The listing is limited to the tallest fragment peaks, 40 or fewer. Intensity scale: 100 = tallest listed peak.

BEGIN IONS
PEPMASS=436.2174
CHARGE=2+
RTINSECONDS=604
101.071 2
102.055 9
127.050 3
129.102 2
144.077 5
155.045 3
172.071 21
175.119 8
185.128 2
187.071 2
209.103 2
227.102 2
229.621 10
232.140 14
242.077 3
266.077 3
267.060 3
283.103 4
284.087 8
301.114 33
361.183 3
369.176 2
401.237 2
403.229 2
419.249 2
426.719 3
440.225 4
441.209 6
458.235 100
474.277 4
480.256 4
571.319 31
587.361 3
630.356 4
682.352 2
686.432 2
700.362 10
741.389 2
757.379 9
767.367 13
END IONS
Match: NGEIPEGR
Reliability: 99%
PTMs: none | Chemical formula: C35H58N12O14 | Precursor mass error: +0.8 ppm | Explained intensity: 82% | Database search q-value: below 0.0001 | Source protein: Glutamine--tRNA ligase (glnS, B2UNE7) | Location: 164-171 | Organism: Akkermansia muciniphila | Measured neutral mass: 870.420 Da | Residues the ladder does not order: none
Peak labels:
y4+ 458.24
b3+ 301.11
y5+ 571.32
b2+ 172.07
y2+ 232.14
y4++ 229.62
y6+ 700.36
y7+ 757.38
imm. E 102.06
y1+ 175.12
b3-NH3+ 284.09
y4-NH3+ 441.21
a2+ 144.08
y4-H2O+ 440.23
b3-H2O+ 283.10
b2-NH3+ 155.05
y3+ 361.18
int(GE) 187.07
int(PE) 227.10
y6-H2O+ 682.35

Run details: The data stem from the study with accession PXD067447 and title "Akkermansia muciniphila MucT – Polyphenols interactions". Organism: Akkermansia muciniphila ATCC BAA-835. The sample: strain: MucT (ATCC BAA-835); material: cells; medium: basal medium; treatment: vehicle control; time: 21 h. Enzyme used for proteolysis: trypsin. Run on Orbitrap Exploris 480, fragmented with HCD.